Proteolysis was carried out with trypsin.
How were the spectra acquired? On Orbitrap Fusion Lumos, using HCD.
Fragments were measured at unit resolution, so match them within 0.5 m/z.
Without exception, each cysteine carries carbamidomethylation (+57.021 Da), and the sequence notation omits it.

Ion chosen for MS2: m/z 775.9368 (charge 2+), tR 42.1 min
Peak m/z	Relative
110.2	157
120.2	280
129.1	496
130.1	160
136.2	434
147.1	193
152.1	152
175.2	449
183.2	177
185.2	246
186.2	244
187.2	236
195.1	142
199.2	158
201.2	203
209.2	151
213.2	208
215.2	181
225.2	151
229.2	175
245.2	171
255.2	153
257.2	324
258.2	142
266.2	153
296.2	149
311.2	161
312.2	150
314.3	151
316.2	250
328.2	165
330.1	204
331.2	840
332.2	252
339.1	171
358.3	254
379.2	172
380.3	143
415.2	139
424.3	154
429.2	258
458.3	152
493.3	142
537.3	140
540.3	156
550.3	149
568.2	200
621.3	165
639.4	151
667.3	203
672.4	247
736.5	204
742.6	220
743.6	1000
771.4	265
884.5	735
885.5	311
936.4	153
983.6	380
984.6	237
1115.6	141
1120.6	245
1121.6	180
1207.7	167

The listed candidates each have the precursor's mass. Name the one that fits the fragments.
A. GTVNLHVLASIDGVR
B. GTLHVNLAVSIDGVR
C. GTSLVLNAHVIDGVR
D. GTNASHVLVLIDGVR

D

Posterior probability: 99%
Fragment matches: 175.2 -> y1 +R, 331.2 -> y3 +GV, 672.4 -> y6 +LID, 771.4 -> y7 +V, 884.5 -> y8 +L, 983.6 -> y9 +V, 1120.6 -> y10 +H, 1207.7 -> y11 +S, 568.2 -> b6, 667.3 -> b7 +V, 257.2 -> y2-NH3, 550.3 -> b6-H2O, 245.2 -> a3, 316.2 -> a4, 540.3 -> a6, 885.5 -> y8 13C, 984.6 -> y9 13C, 1121.6 -> y10 13C